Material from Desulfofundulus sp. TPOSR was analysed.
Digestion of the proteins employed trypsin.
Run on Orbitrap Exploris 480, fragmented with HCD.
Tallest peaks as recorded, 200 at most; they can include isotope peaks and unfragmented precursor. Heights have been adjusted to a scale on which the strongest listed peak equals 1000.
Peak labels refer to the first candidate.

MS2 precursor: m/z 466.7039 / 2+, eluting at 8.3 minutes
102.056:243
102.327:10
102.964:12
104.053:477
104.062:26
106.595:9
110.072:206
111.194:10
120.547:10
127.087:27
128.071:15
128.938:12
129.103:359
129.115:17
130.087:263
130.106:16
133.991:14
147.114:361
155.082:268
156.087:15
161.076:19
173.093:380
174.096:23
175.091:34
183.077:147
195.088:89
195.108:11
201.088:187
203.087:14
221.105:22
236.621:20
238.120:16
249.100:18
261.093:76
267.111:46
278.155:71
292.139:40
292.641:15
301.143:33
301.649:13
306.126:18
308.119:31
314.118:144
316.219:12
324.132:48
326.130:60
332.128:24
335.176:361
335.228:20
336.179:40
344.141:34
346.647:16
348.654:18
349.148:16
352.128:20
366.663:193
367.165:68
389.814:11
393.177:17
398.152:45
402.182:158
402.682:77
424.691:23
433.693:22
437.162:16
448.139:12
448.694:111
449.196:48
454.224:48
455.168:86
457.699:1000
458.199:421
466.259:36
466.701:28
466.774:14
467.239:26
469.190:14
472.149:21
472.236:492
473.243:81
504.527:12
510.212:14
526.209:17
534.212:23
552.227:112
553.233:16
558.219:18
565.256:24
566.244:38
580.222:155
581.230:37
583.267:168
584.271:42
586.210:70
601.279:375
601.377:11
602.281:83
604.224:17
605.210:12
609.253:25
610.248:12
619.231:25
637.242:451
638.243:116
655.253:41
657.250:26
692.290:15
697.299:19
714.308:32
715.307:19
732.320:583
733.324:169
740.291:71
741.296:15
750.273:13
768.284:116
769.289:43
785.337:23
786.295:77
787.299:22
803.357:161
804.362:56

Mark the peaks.
147.11 y1, 278.16 y2, 335.18 y3, 472.24 y4, 236.62 y4 2+, 601.28 y5, 301.14 y5 2+, 732.32 y6, 366.66 y6 2+, 803.36 y7, 402.18 y7 2+, 201.09 b2, 332.13 b3, 655.25 b6, 786.30 b7, 129.10 y1-H2O, 130.09 y1-NH3, 454.22 y4-H2O, 583.27 y5-H2O, 292.14 y5-H2O 2+, 714.31 y6-H2O, 393.18 y7-H2O 2+, 183.08 b2-H2O, 314.12 b3-H2O, 580.22 b5-H2O, 637.24 b6-H2O, 768.28 b7-H2O, 102.06 a1, 173.09 a2, 457.70 parent-H2O 2+, 466.70 parent 2+, 175.09 int AM-CO, 195.09 int HG, 203.09 int AM, 249.10 int EH-H2O, 261.09 int ME, 267.11 int EH, 324.13 int EHG, 326.13 int HGM, 398.15 int MEH, 469.19 int AMEH, 104.05 immonium M, 110.07 immonium H, 130.11 y1-H2O M+1, 174.10 a2 M+1, 292.64 y5-H2O 2+ M+1, 336.18 y3 M+1, 367.17 y6 2+ M+1, 402.68 y7 2+ M+1, 458.20 parent-H2O 2+ M+1, 473.24 y4 M+1, 581.23 b5-H2O M+1, 584.27 y5-H2O M+1, 602.28 y5 M+1, 638.24 b6-H2O M+1, 715.31 y6-H2O M+1, 733.32 y6 M+1, 769.29 b7-H2O M+1, 787.30 b7 M+1, 804.36 y7 M+1

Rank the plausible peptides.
{"EAMEHGMK": 0.99}

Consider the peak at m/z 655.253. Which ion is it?
Peak at m/z 655.253, assigned b6: the first 6 residues (EAMEHG), charge 1+.

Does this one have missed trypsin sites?
No, none.

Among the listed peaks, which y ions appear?
y1, y2, y3, y4, y5, y6 and y7.